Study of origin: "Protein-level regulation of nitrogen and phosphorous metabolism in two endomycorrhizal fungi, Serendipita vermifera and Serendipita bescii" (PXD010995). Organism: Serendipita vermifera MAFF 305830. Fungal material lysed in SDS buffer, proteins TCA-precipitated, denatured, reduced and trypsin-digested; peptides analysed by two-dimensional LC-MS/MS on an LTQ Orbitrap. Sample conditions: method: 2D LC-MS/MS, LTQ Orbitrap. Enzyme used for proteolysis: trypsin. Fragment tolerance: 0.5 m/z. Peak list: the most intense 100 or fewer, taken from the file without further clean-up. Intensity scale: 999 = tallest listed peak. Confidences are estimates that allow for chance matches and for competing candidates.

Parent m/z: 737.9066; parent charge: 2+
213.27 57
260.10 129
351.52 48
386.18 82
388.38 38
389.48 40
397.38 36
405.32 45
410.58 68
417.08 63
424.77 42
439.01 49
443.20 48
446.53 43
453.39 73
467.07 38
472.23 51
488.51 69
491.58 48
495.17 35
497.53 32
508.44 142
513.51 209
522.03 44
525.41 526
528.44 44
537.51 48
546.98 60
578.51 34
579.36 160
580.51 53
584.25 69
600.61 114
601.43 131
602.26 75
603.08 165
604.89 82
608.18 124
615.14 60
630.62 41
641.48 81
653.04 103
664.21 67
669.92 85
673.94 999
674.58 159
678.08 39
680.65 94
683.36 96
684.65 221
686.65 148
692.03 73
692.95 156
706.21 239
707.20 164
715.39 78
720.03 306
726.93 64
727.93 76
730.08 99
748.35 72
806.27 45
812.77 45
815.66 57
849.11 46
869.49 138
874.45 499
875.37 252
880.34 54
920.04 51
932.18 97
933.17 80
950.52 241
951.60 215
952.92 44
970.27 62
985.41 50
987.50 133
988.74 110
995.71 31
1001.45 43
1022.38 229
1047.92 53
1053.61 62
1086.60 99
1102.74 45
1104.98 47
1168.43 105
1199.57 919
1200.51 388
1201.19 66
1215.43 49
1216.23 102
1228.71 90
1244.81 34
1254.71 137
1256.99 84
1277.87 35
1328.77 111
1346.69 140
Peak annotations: y2 +LK at 260.10, y5 +PPA at 525.41, y8 +GYQ[Deamidated] at 874.45, y9 +I at 987.50, y11 +PD at 1199.57, y11^2 at 600.61, y12 +F at 1346.69, y12^2 at 673.94, b5 at 601.43, b8 +GYQ[Deamidated] at 950.52, b12 at 1328.77, b5-17 at 584.25, y8 isotope at 875.37, y11 isotope at 1200.51
Proposed peptides:
  KFPDIGYQ[Deamidated]PPALK | 95%
Modified residues: deamidation on Q8
Molecular formula: C71H107N15O19
Precursor error: +8.1 ppm
Protein's organism: Serendipita vermifera